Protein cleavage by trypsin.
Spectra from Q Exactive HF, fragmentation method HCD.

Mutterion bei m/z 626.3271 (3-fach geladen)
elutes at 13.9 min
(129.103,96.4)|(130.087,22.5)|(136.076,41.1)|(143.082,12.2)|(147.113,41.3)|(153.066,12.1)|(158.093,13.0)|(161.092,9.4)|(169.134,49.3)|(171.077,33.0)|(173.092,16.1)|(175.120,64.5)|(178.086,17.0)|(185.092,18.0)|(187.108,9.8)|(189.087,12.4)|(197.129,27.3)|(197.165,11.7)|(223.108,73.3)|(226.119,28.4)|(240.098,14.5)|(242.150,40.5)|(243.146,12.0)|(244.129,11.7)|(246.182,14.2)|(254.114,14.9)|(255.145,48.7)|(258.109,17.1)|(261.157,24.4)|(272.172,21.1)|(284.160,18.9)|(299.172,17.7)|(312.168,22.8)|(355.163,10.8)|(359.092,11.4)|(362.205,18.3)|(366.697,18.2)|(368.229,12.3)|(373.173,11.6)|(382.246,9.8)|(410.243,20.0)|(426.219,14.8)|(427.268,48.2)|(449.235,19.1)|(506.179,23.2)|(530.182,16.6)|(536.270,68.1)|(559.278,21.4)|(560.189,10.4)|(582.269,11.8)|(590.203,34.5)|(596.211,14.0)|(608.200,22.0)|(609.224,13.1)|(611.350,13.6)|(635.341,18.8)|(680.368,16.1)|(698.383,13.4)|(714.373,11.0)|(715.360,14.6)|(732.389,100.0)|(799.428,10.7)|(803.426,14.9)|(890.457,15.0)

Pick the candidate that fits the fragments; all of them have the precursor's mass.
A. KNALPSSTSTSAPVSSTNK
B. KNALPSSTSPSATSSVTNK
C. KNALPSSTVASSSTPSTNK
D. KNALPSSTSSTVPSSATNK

(A)
Counting the matched b and y ions gives 15 for A, 9 for B, 9 for C and 9 for D.

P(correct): 99%
Assignments: 129.103: y1-H2O | 130.087: y1-NH3 | 147.113: y1 | 173.092: y3-NH3²⁺ | 226.119: b2-NH3 | 243.146: b2 | 244.129: y2-NH3 | 261.157: y2 | 284.160: int PVS | 299.172: int NAL | 362.205: y3 | 366.697: y7²⁺ | 373.173: int PSST | 410.243: b4-NH3 | 427.268: b4 | 449.235: y4 | 536.270: y5 | 611.350: b6 | 635.341: y6 | 680.368: b7-H2O | 698.383: b7 | 714.373: y7-H2O | 715.360: y7-NH3 | 732.389: y7 | 799.428: b8 | 803.426: y8 | 890.457: y9